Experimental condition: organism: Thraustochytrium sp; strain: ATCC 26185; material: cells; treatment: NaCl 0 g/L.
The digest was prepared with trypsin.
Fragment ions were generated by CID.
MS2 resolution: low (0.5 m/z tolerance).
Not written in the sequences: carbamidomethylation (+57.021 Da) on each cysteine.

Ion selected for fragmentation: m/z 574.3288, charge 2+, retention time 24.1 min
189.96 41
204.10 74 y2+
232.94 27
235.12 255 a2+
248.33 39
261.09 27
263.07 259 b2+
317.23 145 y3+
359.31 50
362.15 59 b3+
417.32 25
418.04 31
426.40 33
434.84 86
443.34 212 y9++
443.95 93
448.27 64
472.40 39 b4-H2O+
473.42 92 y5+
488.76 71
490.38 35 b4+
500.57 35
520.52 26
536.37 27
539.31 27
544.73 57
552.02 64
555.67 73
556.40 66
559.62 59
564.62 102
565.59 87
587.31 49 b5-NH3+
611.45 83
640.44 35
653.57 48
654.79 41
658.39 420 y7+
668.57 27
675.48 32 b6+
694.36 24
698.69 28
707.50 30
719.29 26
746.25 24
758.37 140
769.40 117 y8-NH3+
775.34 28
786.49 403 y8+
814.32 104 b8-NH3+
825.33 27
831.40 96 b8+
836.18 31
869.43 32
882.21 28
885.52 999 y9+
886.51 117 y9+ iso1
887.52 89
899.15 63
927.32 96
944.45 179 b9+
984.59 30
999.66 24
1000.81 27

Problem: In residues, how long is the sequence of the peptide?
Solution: Its length is 11 residues.

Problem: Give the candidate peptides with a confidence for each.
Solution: YVVQNAGVIGK
Certainty: almost certain

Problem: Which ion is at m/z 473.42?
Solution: The ion at m/z 473.42 is y5+, corresponding to the last 5 residues (GVIGK), charge 1+.

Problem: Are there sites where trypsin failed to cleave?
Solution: No missed sites.